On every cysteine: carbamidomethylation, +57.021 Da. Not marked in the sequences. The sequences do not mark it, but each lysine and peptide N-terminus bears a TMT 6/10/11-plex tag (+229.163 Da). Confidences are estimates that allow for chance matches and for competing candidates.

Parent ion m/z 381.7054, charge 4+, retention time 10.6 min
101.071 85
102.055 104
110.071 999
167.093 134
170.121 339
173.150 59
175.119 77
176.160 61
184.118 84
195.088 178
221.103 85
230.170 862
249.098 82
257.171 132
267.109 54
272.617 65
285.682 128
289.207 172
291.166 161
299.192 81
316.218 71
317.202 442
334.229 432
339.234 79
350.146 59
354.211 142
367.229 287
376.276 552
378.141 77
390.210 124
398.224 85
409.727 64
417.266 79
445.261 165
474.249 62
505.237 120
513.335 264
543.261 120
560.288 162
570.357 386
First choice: SQDQEHGHK
Est. probability: 0.99
PTMs: only the fixed ones; Formula: C58[13C]8H104N18[15N]2O21; Bond coverage: 7 of 8; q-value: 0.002; Peptide ends: one end was not made by the enzyme
Ions assigned:
101.071 85 Q immonium
102.055 104 E immonium
110.071 999 H immonium
167.093 134 int(HG-CO)
170.121 339 unassigned
173.150 59 unassigned
175.119 77 unassigned
176.160 61 unassigned
184.118 84 unassigned
195.088 178 int(HG)
221.103 85 unassigned
230.170 862 cleaved tag
249.098 82 int(EH-H2O)
257.171 132 y2++
267.109 54 int(EH)
272.617 65 unassigned
285.682 128 y3++
289.207 172 a1
291.166 161 unassigned
299.192 81 unassigned
316.218 71 unassigned
317.202 442 b1
334.229 432 unassigned
339.234 79 unassigned
350.146 59 unassigned
354.211 142 y4++
367.229 287 unassigned
376.276 552 y1
378.141 77 unassigned
390.210 124 unassigned
398.224 85 unassigned
409.727 64 y5-H2O++
417.266 79 a2
445.261 165 b2
474.249 62 y6-NH3++
505.237 120 unassigned
513.335 264 y2
543.261 120 b3-NH3
560.288 162 b3
570.357 386 y3

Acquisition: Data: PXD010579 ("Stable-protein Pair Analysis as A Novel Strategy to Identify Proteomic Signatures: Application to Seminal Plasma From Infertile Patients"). Sample species: Homo sapiens. Conditions of this sample: material: seminal plasma. Protease used: trypsin. MS2 spectra: HCD, acquired on LTQ Orbitrap Velos.